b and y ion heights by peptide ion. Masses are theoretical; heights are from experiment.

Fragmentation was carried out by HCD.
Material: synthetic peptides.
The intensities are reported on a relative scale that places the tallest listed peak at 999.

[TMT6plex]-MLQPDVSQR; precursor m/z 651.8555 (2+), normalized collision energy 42
175.119 589 y1
303.178 90 y2
361.211 749 b1
390.210 130 y3
474.295 539 b2
489.278 999 y4
602.353 629 b3
701.358 240 y6
814.433 350 b5
829.416 40 y7
913.501 30 b6
942.500 110 y8

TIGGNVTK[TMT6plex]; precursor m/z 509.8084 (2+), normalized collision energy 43
215.139 140 b2
272.160 30 b3
329.182 10 b4
376.276 450 y1
443.225 20 b5
477.323 999 y2
576.392 200 y3
690.435 80 y4
747.456 60 y5
804.478 500 y6

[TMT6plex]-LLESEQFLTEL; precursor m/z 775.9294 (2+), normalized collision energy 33
132.102 30 y1
261.145 40 y2
343.254 40 b1
362.192 120 y3
456.338 70 b2
475.276 20 y4
585.381 240 b3
672.413 150 b4
801.456 290 b5
929.514 999 b6
1076.583 559 b7
1189.667 220 b8
1290.714 50 b9

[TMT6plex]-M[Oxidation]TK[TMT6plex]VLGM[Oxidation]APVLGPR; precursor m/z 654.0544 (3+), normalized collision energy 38
175.119 475 y1
272.172 300 y2
319.703 75 y6++
329.193 425 y3
377.206 175 b1
418.259 325 b3++
442.277 250 y4
467.793 450 b4++
478.253 50 b2
524.335 300 b5++
541.346 150 y5
552.846 225 b6++
626.364 250 b7++
638.398 999 y6
661.882 300 b8++
709.436 774 y7
741.955 799 y12++
759.943 200 b10++
792.479 375 y13++
913.492 175 y9
1026.576 75 y10
1518.879 75 b10

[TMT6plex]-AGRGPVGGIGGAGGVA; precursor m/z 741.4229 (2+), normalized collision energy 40
189.123 240 y2
246.145 30 y3
301.207 180 b1
303.166 20 y4
358.229 70 b2
374.203 20 y5
441.261 270 b8++
488.246 30 y7
497.803 150 b9++
514.330 180 b3
526.314 320 b10++
554.825 809 b11++
571.351 40 b4
590.343 500 b12++
601.330 20 y8
618.854 989 b13++
647.365 999 b14++
668.404 20 b5
696.899 80 b15++
715.373 10 y10
767.473 40 b6
824.494 30 b7
881.515 100 b8
968.516 20 y13
994.600 50 b9
1051.621 60 b10
1108.642 90 b11
1179.680 20 b12
1181.639 50 y15
1236.701 50 b13
1293.723 130 b14

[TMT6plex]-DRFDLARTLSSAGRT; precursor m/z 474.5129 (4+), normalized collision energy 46
120.066 70 y1
251.153 260 b2++
276.167 20 y2
324.687 40 b3++
333.188 150 y3
345.197 250 b1
368.543 50 b7+++
382.200 999 b4++
402.226 10 b8+++
404.225 140 y4
438.742 140 b5++
468.931 20 b10+++
474.261 150 b6++
474.765 80 y9++
491.257 150 y5
497.942 30 b11+++
501.298 20 b2
510.283 40 y10++
540.628 20 b13+++
566.825 50 y11++
578.289 170 y6
624.339 20 y12++
648.367 20 b3
691.373 90 y7
697.873 10 y13++
702.893 10 b10++
763.394 30 b4
792.421 40 y8
876.478 20 b5
947.515 20 b6

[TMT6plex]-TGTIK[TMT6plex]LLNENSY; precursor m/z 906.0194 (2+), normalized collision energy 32
182.081 20 y1
269.113 50 y2
331.218 240 b1
383.156 40 y3
388.239 60 b2
489.287 160 b3
512.199 10 y4
536.860 480 b6++
593.402 689 b7++
602.371 140 b4
626.242 40 y5
650.424 579 b8++
714.945 879 b9++
739.326 20 y6
771.966 999 b10++
815.482 719 b11++
852.410 20 y7
959.629 130 b5
1072.713 110 b6
1185.797 90 b7
1209.668 90 y8
1299.840 40 b8
1322.752 30 y9
1423.799 10 y10
1428.883 10 b9
1480.821 40 y11

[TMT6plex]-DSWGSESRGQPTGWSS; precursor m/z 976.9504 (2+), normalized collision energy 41
193.082 90 y2
345.197 999 b1
379.161 40 y3
432.229 529 b2
567.773 120 b8++
596.283 40 b9++
618.308 250 b3
634.283 220 y6
660.312 80 b10++
675.330 220 b4
762.362 260 b5
787.873 70 b13++
891.405 260 b6
975.464 80 y9
978.437 100 b7
1062.496 220 y10
1191.559 90 b9
1278.571 50 y12
1335.592 110 y13
1521.672 70 y14
1608.704 70 y15

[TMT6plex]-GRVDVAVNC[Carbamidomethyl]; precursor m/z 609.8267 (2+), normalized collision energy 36
179.048 370 y1
293.091 240 y2
329.198 999 b4++
378.732 190 b5++
414.250 659 b6++
463.785 340 b7++
520.806 450 b8++
657.388 300 b4
756.457 210 b5
827.494 519 b6
926.562 280 b7
1040.605 210 b8

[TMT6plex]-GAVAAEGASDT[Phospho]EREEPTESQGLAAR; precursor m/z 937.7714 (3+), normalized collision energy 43
175.119 909 y1
246.156 160 y2
287.192 470 b1
317.193 180 y3
358.229 999 b2
457.297 839 b3
487.299 210 y5
528.334 979 b4
599.371 629 b5
615.357 100 y6
702.389 490 y7
722.363 140 y13++
728.414 390 b6
785.435 350 b7
786.884 120 y14++
831.432 130 y8
856.473 170 b8
1029.532 839 y10
1058.532 130 b10
1158.575 190 y11
1287.618 130 y12

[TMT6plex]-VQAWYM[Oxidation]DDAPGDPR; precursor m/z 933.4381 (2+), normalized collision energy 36
175.119 120 y1
272.172 999 y2
329.239 60 b1
457.297 90 b2
528.334 90 b3
612.310 60 y6
714.414 90 b4
877.477 60 b5
1254.566 20 b8
1594.704 20 b12

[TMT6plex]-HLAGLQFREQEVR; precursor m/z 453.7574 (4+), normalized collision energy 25
175.119 30 y1
184.118 60 b1++
240.660 220 b2++
274.187 130 y2
276.179 200 b3++
304.690 110 b4++
361.232 20 b5++
367.229 599 b1
402.219 20 y9+++
408.720 10 y6++
425.261 30 b6++
444.905 10 y11+++
470.600 10 b10+++
480.313 140 b2
482.254 140 y7++
482.600 20 y12+++
513.614 30 b11+++
531.289 10 y4
546.283 310 y8++
551.350 30 b3
602.825 100 y9++
608.372 110 b4
631.336 999 y10++
660.331 10 y5
666.855 559 y11++
705.396 20 b10++
721.456 30 b5
723.397 30 y12++
769.917 20 b11++